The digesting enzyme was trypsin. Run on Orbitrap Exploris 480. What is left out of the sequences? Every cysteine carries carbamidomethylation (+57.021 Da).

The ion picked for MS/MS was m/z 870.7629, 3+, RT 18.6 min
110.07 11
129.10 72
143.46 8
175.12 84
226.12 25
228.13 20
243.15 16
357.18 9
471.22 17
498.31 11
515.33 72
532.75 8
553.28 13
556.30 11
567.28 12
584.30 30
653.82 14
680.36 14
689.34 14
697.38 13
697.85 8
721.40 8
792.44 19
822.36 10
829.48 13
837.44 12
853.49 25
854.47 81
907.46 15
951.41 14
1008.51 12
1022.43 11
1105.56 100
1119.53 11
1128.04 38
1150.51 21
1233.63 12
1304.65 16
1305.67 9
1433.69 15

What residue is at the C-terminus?
R (arginine).

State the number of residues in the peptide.
23 residues in total.

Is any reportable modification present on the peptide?
Modifications to report: none.

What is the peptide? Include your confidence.
LNKPEDETHLEAQPTDASAQFIR
Confidence: 99%

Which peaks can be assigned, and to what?
110.07 imm(H); 175.12 y1; 226.12 int. QP; 228.13 b2; 243.15 int. NK; 532.75 b9 2+; 553.28 y10 2+; 653.82 b11 2+; 689.34 b12 2+; 721.40 y6; 792.44 y7; 907.46 y8; 1008.51 y9; 1105.56 y10; 1119.53 y20-NH3 2+; 1128.04 y20 2+; 1233.63 y11; 1304.65 y12; 1433.69 y13

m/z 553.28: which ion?
The peak at m/z 553.28 is assigned to y10 2+, which represents the last 10 residues (PTDASAQFIR), charge 2+.